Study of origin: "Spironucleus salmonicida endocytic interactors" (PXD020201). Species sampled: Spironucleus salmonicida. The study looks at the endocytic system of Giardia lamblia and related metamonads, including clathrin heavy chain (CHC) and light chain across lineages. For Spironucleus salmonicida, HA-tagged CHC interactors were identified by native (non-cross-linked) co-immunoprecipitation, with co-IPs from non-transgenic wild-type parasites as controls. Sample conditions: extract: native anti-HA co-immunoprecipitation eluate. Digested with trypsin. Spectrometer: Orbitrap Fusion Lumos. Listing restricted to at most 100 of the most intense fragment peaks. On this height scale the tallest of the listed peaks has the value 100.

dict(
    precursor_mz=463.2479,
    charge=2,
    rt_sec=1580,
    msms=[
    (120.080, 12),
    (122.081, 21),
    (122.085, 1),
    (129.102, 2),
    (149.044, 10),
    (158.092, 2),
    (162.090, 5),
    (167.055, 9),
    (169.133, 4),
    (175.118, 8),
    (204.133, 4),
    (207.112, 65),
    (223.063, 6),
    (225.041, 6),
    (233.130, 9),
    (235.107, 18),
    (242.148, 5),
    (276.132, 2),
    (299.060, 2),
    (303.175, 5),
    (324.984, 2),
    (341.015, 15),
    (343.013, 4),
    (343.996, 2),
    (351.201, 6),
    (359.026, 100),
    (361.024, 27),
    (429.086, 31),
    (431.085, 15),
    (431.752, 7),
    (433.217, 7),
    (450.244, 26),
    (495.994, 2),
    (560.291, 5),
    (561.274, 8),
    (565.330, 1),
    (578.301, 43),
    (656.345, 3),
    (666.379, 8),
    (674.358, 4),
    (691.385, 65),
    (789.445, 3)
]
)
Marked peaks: 175.118 y(1) +R; 303.175 y(2) +Q; 450.244 y(3) +F; 578.301 y(4) +Q; 691.385 y(5) +L; 235.107 b(2) +SF; 158.092 y(1)-NH3; 433.217 y(3)-NH3; 560.291 y(4)-H2O; 561.274 y(4)-NH3; 674.358 y(5)-NH3; 207.112 a(2); 242.148 internal LQ; 276.132 internal QF; 120.080 immonium F
Call: SFLQFQR
P(correct): 99%
Modified residues: none; Molecular formula: C43H64N12O11; Mass error: -0.5 ppm; Backbone bonds with an ion: 5 of 6; Organism: Spironucleus salmonicida; Precursor neutral mass: 924.481 Da; Order taken from the database: S1-F2